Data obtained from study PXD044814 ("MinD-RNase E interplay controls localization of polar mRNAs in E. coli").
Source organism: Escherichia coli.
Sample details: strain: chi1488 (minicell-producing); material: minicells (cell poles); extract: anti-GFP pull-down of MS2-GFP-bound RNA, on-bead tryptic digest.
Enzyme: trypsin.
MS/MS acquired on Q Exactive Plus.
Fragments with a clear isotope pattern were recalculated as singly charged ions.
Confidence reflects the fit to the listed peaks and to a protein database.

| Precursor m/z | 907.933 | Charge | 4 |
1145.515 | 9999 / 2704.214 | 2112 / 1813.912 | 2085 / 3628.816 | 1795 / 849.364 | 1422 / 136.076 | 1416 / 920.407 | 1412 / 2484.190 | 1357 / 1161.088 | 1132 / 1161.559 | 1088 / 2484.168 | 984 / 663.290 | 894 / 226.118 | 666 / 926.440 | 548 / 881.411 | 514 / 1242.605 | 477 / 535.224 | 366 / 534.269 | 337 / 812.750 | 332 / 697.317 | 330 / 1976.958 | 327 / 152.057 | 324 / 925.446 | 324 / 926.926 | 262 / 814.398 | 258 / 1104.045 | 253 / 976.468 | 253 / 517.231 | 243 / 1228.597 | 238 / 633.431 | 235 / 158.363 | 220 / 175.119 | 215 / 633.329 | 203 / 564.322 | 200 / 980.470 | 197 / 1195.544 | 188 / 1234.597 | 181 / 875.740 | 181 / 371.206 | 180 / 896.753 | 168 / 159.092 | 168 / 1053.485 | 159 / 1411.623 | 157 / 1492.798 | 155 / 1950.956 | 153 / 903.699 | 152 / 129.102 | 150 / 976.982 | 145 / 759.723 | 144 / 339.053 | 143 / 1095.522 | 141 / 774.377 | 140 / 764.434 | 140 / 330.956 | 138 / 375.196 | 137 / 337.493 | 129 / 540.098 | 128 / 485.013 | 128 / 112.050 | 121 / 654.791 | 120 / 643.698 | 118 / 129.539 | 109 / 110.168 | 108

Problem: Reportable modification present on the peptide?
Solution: Yes. Modification list: carbamidomethylation on C28.

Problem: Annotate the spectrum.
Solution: 175.119 -> y1, 375.196 -> y3, 535.224 -> y4, 663.290 -> y5, 849.364 -> y6, 920.407 -> y7, 1145.515 -> y9, 654.791 -> y10^2, 1976.958 -> y16, 564.322 -> b5, 764.434 -> b7, 1195.544 -> b11, 1411.623 -> b13, 926.440 -> b17^2, 1950.956 -> b18, 1104.045 -> b20^2, 1161.088 -> b21^2, 774.377 -> b21^3, 2484.190 -> b22, 1242.605 -> b22^2, 980.470 -> y16-17^2, 633.329 -> b6-18, 976.468 -> b9-17, 697.317 -> b13-18^2, 1095.522 -> b20-17^2, 226.118 -> internal-PQ, 371.206 -> internal-KQN, 534.269 -> internal-KQNY, 136.076 -> Y immonium, 159.092 -> W immonium

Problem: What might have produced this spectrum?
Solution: ILEHASINDSDESLQQAVKQNYPQAWQC[Carbamidomethyl]AER - 0.99

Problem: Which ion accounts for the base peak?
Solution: m/z 1145.515 is due to y9, that is, the last 9 residues (PQAWQCAER), charge 1+.

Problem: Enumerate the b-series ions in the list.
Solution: b5, b7, b11, b13, b17, b18, b20, b21 and b22.

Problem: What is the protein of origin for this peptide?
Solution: Cryptic beta-glucoside bgl operon antiterminator (bglG, P11989), residues 216 to 246.

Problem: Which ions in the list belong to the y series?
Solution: y1, y3, y4, y5, y6, y7, y9, y10 and y16.